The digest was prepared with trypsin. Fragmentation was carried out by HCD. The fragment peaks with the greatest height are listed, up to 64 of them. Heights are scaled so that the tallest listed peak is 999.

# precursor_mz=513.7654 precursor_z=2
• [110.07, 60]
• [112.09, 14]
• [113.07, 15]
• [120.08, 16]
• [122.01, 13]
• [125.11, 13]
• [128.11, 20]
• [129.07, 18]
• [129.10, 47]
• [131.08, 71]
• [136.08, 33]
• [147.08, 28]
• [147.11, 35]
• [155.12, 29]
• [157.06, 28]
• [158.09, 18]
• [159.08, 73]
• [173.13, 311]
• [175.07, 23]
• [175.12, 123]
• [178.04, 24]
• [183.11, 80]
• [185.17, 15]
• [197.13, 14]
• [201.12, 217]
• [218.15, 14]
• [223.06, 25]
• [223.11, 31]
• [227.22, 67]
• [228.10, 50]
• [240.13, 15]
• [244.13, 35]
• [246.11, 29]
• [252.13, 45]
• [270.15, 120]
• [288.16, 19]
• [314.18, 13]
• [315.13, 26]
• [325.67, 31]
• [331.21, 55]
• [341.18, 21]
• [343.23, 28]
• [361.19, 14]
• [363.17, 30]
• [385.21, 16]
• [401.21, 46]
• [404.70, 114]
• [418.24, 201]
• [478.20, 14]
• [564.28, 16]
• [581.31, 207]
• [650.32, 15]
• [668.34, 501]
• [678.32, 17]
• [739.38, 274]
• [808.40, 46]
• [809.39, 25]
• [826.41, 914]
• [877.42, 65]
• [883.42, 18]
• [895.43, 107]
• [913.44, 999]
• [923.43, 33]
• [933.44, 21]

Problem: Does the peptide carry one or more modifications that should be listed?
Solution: No, none.

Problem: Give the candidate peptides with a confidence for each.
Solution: ISSASYSGVR
Estimated confidence: confident

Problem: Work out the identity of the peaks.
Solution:
112.09	immonium R-17
131.08	internal SA-28
136.08	immonium Y
147.08	internal SS-28
157.06	internal SS-18
158.09	y1-17
159.08	internal SA
173.13	a2
175.07	internal SS
175.12	y1
183.11	b2-18
201.12	b2
228.10	internal SSA-18
244.13	internal SGV
246.11	internal SSA
270.15	b3-18
288.16	b3
314.18	y3-17
325.67	y6-18^2+
331.21	y3
341.18	b4-18
361.19	y7-18^2+
401.21	y4-17
404.70	y8-18^2+
418.24	y4
564.28	y5-17
581.31	y5
650.32	y6-18
668.34	y6
739.38	y7
808.40	y8-18
826.41	y8
895.43	y9-18
913.44	y9

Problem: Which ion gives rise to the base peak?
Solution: The peak at m/z 913.44 is the ion y9, which here means the last 9 residues (SSASYSGVR), charge 1+.